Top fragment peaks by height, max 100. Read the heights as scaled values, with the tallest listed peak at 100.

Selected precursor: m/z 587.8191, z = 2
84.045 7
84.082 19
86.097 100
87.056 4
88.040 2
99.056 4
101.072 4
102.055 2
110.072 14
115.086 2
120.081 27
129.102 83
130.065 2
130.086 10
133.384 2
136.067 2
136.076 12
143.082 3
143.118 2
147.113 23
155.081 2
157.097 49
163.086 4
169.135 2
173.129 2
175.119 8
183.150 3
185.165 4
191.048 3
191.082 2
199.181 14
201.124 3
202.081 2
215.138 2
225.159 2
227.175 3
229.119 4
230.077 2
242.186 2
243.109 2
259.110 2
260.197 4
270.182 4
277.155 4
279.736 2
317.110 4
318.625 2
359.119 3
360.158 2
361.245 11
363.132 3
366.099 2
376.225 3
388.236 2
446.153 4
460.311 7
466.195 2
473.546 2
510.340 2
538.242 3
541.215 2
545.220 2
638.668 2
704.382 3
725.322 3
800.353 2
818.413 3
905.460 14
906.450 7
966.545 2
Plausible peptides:
* [Carbamyl]-LLSNDEVTIK	secure
Molecular formula: C50H87N13O19
Calculated mass: 1173.6241 Da
Precursor mass error: -0.4 ppm
Explained intensity: 68%
Bonds covered: 7 of 9
Species: Homo sapiens
Residues whose order the peaks leave open: S3-N4, D5-E6
Annotation:
  147.113 y1 +K
  260.197 y2 +I
  361.245 y3 +T
  460.311 y4 +V
  704.382 y6 +DE
  905.460 y8 +SN
  157.097 b1 +[Carbamyl]-L
  270.182 b2 +L
  130.086 y1-NH3
  129.102 a1
  242.186 a2
  173.129 internal LS-CO
  201.124 internal LS
  202.081 internal SN
  215.138 internal TI
  229.119 internal EV
  230.077 internal ND
  317.110 internal SND
  359.119 internal NDE
  446.153 internal SNDE
  84.045 immonium E-H2O
  84.082 immonium K-NH3
  86.097 immonium L/I
  87.056 immonium N
  88.040 immonium D
  102.055 immonium E

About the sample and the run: Sample source (organism): Homo sapiens. Conditions of this sample: material: lung tissue; clinical group: lung squamous cell carcinoma tumor; method: label-free LC-MS/MS, Q Exactive, basic reversed-phase fractionation; fraction: bRPLC fraction 08. The enzyme used for digestion was trypsin. Fragmentation used: HCD.